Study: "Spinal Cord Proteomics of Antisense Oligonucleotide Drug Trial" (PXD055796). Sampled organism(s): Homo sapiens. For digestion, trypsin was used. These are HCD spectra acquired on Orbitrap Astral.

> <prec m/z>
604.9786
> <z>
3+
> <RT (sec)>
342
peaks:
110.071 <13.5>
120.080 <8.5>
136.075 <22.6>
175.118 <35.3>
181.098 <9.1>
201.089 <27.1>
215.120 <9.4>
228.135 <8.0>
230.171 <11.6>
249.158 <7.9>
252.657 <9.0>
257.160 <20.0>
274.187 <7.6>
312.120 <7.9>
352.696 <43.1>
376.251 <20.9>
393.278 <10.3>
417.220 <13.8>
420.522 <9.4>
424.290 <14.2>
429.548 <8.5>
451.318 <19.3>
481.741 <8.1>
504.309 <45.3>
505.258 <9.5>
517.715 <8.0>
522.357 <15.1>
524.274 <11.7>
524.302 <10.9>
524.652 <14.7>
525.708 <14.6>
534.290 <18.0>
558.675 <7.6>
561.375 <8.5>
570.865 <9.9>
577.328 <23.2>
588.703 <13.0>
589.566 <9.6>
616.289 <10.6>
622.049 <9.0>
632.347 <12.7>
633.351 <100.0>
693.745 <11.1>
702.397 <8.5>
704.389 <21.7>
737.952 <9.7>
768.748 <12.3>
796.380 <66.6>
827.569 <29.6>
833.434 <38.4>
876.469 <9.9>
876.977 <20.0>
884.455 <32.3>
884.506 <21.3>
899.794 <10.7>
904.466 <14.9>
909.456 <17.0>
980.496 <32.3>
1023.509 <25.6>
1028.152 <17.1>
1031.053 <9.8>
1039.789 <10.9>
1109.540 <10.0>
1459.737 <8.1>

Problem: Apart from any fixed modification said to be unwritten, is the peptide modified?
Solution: Yep: a TMTpro tag on the N-terminus and carbamidomethylation on C11.

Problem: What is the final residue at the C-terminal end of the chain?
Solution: Arginine, i.e. R.

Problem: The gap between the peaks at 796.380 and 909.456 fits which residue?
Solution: Difference 113.076, in line with leucine or isoleucine (L/I) (residue mass 113.084).

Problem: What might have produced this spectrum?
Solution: (tmtpro)-AQEAEALYQAC(cam)VR
Match probability: 0.99

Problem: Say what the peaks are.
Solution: Y immonium at 136.08; y1 at 175.12; internal-EA at 201.09; y2-NH3 at 257.16; y2 at 274.19; b1 at 376.25; b2 at 504.31; y4 at 505.26; y5-NH3 at 616.29; b3 at 633.35; b4 at 704.39; y6 at 796.38; b5 at 833.43; a6 at 876.47; b6 at 904.47; y7 at 909.46; y8 at 980.50; y9 at 1109.54

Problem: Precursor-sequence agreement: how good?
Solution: A theoretical m/z of 604.9793 puts the error at -1.2 ppm.

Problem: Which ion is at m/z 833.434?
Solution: The signal at m/z 833.434 is annotated b5: the first 5 residues (AQEAE), charge 1+.

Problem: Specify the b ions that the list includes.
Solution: b1, b2, b3, b4, b5 and b6.

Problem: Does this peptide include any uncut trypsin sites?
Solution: It has none.